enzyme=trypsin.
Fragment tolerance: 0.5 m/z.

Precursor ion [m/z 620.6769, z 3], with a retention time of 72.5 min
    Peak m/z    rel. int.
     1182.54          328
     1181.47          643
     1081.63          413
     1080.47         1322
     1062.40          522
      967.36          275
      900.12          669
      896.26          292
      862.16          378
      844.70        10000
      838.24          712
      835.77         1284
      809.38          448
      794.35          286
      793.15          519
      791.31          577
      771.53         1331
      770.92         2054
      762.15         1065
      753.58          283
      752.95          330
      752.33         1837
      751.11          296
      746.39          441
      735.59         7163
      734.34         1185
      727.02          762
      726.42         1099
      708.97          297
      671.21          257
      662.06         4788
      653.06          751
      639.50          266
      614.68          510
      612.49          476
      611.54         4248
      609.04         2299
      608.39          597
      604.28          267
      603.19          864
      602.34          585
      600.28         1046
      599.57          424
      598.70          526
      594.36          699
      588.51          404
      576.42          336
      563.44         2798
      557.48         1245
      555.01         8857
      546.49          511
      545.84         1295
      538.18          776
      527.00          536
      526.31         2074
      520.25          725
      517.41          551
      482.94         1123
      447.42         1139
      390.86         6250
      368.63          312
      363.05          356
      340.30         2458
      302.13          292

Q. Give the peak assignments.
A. 340.30 [y6^2] | 447.42 [y8^2 +LT] | 482.94 [y9^2 +A] | 526.31 [y10^2 +S] | 555.01 [y11^2 +G] | 611.54 [y12^2 +L] | 662.06 [y13^2 +T] | 735.59 [y14^2 +F] | 770.92 [y15^2 +A] | 844.70 [y16^2 +F] | 563.44 [y16^3] | 538.18 [b5] | 752.33 [b7 +TL] | 809.38 [b8 +G] | 896.26 [b9 +S] | 967.36 [b10 +A] | 1080.47 [b11 +L] | 1181.47 [b12 +T] | 746.39 [b15^2 +PGR] | 545.84 [y11-H2O^2] | 726.42 [y14-H2O^2] | 302.13 [b3-H2O] | 520.25 [b5-H2O] | 734.34 [b7-H2O] | 791.31 [b8-H2O] | 390.86 [y7^2 or b4] | 1081.63 [b11 13C] | 1182.54 [b12 13C]

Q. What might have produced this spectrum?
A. ATFAFTLGSALTPGRPPR, 99%

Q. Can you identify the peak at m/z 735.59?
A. Assignment for m/z 735.59: y14^2, i.e. the last 14 residues (FTLGSALTPGRPPR), charge 2+.

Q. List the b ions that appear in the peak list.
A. b5, b7, b8, b9, b10, b11, b12 and b15.

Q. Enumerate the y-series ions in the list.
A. y6, y8, y9, y10, y11, y12, y13, y14, y15 and y16.